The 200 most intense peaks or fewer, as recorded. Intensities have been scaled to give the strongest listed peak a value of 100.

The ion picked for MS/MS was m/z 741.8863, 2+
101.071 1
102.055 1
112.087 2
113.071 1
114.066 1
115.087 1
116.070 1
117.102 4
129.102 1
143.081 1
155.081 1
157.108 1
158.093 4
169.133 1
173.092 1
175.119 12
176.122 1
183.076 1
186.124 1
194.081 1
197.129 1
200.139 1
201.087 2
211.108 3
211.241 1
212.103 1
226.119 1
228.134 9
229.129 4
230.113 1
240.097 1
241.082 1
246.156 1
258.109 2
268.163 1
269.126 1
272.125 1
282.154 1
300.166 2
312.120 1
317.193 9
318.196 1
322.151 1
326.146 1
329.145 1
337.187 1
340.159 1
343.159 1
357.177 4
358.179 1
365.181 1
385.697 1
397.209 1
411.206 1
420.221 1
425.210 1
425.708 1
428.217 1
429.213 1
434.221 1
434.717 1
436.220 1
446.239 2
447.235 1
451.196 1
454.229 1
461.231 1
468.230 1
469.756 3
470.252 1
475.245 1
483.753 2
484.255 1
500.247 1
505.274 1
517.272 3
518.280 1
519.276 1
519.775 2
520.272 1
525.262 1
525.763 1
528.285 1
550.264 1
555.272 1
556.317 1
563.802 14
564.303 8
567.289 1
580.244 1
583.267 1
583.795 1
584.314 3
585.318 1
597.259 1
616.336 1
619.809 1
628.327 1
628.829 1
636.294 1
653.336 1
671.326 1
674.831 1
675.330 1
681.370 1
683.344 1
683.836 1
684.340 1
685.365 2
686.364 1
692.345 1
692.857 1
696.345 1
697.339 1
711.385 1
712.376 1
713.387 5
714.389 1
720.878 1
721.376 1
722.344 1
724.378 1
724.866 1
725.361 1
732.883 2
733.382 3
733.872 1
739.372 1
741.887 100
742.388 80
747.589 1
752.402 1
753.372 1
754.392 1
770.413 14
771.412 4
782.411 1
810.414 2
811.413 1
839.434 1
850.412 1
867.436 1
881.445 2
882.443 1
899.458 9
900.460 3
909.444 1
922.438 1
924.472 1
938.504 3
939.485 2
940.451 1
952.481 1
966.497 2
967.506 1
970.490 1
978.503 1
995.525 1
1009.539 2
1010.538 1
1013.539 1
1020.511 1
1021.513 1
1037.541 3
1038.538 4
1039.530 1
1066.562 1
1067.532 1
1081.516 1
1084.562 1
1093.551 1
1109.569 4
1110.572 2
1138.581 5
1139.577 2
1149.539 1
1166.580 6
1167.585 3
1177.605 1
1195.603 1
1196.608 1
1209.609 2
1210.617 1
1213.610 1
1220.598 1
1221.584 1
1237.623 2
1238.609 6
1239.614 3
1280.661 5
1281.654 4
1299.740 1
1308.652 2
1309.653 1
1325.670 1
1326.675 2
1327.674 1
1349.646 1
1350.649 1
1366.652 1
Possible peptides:
* VQEAREGPVAEAAR (prob. 99%)
Mods: none
Chemical formula: C61H103N21O22
Calculated monoisotopic mass: 1481.7587 Da
Precursor mass error: -0.4 ppm
Bond coverage: 13 of 13
Order not shown by the fragments: none
Peak labels: precursor^2+ = 741.887; precursor^2+ M+1 = 742.388; y8 = 770.413; y11^2+ = 563.802; y1 = 175.119; y3 = 317.193; b2 = 228.134; y9 = 899.458; y11^2+ M+1 = 564.303; b11 = 1166.580; y12-17 = 1238.609; a13 = 1280.661; y7 = 713.387; a11 = 1138.581; y10-17 = 1038.538; y11-17 = 1109.569; y8 M+1 = 771.412; a13 M+1 = 1281.654; y2-17 = 229.129; b3 = 357.177; y1-17 = 158.093; a9 = 938.504; b10 = 1037.541; b5 = 584.314; y12-17 M+1 = 1239.614; y5 = 517.272; precursor-17^2+ = 733.382; y9 M+1 = 900.460; b11 M+1 = 1167.585; b2-17 = 211.108; y3-17 = 300.166; precursor-18^2+ = 732.883; a10 = 1009.539; a11 M+1 = 1139.577; y9-18 = 881.445; b9 = 966.497; y11-17 M+1 = 1110.572; b13 = 1308.652; immonium R-17 = 112.087; internal-QE = 258.109; b9^2+ = 483.753; y10-17^2+ = 519.775; b12 = 1237.623; y4 = 446.239; internal-EA = 201.087; internal-AA-28 = 115.087; y10^2+ = 528.285; y7 M+1 = 714.389; b8^2+ = 434.221; a10 M+1 = 1010.538; b13 M+1 = 1309.653; y2 = 246.156; b4 = 428.217; y12^2+ = 628.327; internal-AEA = 272.125; y9-18 M+1 = 882.443; b12-17 = 1220.598; b11^2+ = 583.795; b10^2+ = 519.276; y4-17 = 429.213; y12^2+ M+1 = 628.829; y3 M+1 = 318.196; y13^2+ = 692.345; a5 = 556.317; y13-17^2+ = 683.836; b9 M+1 = 967.506; internal-PVAE = 397.209; internal-AA = 143.081; b5 M+1 = 585.318; y13-17^2+ M+1 = 684.340; b5-17 = 567.289; internal-PV-28 = 169.133; y12-17^2+ = 619.809; internal-QEA = 329.145; b7^2+ = 385.697; y1-18 = 157.108; y5-17 = 500.247; b8-17 = 850.412; a2 = 200.139; b9^2+ M+1 = 484.255; b10-17 M+1 = 1021.513; internal-EA-28 = 173.092; internal-AEAA = 343.159; immonium E = 102.055; internal-QE-28 = 230.113; y10-17^2+ M+1 = 520.272; internal-GP = 155.081; y1 M+1 = 176.122; b10-17 = 1020.511; y13-17 = 1366.652; b11-17 = 1149.539; y13-18^2+ = 683.344; b8-17^2+ = 425.708; b8-18^2+ = 425.210; internal-QE-18 = 240.097; y6 = 616.336; y8-18 = 752.402; immonium Q = 101.071; a8 = 839.434; b8 = 867.436; internal-PVA = 268.163; b3 M+1 = 358.179; internal-PV = 197.129; b9-17^2+ = 475.245; internal-EA-18 = 183.076; y5 M+1 = 518.280

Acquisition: Conditions of this sample: run type: standard. Fragmentation used: HCD. Origin: chemical peptide synthesis.